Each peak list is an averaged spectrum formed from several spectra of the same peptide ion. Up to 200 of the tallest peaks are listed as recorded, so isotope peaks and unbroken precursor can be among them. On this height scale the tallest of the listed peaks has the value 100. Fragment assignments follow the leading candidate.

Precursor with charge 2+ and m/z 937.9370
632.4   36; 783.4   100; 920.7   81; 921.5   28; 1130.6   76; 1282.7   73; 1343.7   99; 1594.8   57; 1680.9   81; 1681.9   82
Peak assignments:
- y7+, 783.4
- y12+, 1343.7
- y15+ isotope, 1681.9
- y15+, 1680.9
- y10+, 1130.6
Candidate: GHSSYVNYAIFTTDGSR
Chance of being right: 90%
Could also be: -
Mods: none | Molecular formula: C82H119N23O28 | Theoretical neutral mass: 1873.8595 Da | Explained intensity: 61%

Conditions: The sample analysed here came from Zea mays. Fragmentation was done with HCD. Fragment masses are of low resolution, good to about 0.5 m/z.